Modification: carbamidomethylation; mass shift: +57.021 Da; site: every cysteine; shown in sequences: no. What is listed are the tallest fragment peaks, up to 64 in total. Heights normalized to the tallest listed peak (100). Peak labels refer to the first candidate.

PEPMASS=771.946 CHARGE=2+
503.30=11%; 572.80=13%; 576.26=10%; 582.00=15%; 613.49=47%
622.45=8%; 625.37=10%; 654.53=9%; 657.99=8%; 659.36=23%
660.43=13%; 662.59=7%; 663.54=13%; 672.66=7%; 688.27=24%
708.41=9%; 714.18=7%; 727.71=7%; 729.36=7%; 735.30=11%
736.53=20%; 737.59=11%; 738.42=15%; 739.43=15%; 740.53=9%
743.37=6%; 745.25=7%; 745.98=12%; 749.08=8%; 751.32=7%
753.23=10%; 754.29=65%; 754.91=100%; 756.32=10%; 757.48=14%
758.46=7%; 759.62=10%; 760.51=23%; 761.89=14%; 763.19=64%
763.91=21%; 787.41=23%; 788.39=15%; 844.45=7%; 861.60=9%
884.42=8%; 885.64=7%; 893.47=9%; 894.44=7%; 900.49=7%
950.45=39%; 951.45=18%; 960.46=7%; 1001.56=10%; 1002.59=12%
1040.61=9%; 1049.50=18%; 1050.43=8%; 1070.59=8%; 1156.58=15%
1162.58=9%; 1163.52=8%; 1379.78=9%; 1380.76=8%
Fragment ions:
- 503.30: y4
- 659.36: y6
- 787.41: y7
- 900.49: y8
- 1001.56: y9
- 756.32: b7
- 884.42: b8
- 1040.61: b10
- 625.37: b6-H2O
- 738.42: b7-H2O
- 763.19: parent-H2O^2
- 788.39: y7 13C
Top candidate: SLEVLTIQGVQTVR [strong]
PTMs: none; Chemical formula: C67H119N19O22; Theoretical neutral mass: 1541.8777 Da; Backbone bonds with an ion: 5 of 13; Precursor neutral mass: 1541.877 Da; Order not shown by the fragments: S1-L5, G9-V10, Q11-R14

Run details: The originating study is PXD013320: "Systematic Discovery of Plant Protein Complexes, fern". This one is from Ceratopteris richardii. Sample conditions: run type: fraction series; material: frond extract; extract: native extract, size exclusion chromatography. Proteins were digested with trypsin. Instrument: Orbitrap Fusion. Fragment masses are of low resolution, good to about 0.5 m/z.